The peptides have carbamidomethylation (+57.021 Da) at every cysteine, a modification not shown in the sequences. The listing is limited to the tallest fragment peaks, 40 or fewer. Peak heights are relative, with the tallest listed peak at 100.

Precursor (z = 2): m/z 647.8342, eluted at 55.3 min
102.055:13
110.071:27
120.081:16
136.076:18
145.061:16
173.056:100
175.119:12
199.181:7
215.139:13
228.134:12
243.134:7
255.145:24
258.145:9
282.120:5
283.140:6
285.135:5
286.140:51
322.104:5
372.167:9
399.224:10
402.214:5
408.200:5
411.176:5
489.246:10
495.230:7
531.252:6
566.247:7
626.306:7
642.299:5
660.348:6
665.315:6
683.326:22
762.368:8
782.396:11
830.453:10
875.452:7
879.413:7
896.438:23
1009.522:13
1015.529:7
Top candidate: [+43.0058]-EIINVGHSFHV
Confidence: confident
PTMs: carbamylation on the N-terminus; Formula: C58H87N17O17; Error: +5.6 ppm; Explained intensity: 75%; Bond coverage: 9 of 10; Species: Homo sapiens; Measured neutral mass: 1293.654 Da; Stretches of unproven order: H10-V11
What each peak is: 102.055 immonium E, 110.071 immonium H, 120.081 immonium F, 145.061 a1, 173.056 b1, 228.134 int(IN), 255.145 y2, 258.145 a2, 282.120 int(GHS), 285.135 int(FH), 286.140 b2, 372.167 int(HSF), 399.224 b3, 402.214 y3, 408.200 int(NVGH), 489.246 y4, 626.306 y5, 665.315 y6-H2O, 683.326 y6, 782.396 y7, 879.413 y8-NH3, 896.438 y8, 1009.522 y9

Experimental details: The sample derives from Homo sapiens. Sample details: clinical group: histologically normal; time: adult; material: lung; extract: basic reversed-phase peptide fractionation; method: basic reversed-phase fractionation, LTQ Orbitrap Velos; fraction: 22. Ions fragmented via HCD.